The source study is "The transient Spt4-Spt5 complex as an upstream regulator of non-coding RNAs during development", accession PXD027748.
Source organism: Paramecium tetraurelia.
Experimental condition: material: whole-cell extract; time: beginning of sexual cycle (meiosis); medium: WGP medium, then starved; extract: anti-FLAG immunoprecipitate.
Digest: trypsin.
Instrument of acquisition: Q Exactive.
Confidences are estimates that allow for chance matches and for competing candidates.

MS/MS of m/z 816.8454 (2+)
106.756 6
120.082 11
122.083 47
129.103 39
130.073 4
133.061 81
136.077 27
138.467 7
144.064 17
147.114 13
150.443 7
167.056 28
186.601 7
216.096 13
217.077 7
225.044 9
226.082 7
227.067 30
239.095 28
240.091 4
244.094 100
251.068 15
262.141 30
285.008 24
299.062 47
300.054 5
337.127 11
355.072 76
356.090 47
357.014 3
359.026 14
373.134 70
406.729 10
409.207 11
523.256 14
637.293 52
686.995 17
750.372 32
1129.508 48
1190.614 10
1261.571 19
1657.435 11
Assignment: DQEMTDYINNFDK [99%]
PTMs: none | Molecular formula: C69H101N17O27S | Monoisotopic mass: 1631.6774 Da | Matched intensity: 47% | Neutral mass: 1631.676 Da | Residues the ladder does not order: D1-Q2, T5-Y7
Assignments:
120.082	Imm-F
129.103	y(1)-H2O
136.077	Imm-Y
147.114	y(1)
216.096	a(2)
226.082	b(2)-H2O
227.067	b(2)-NH3
244.094	b(2)
262.141	y(2)
373.134	b(3)
409.207	y(3)
523.256	y(4)
637.293	y(5)
750.372	y(6)
1129.508	y(9)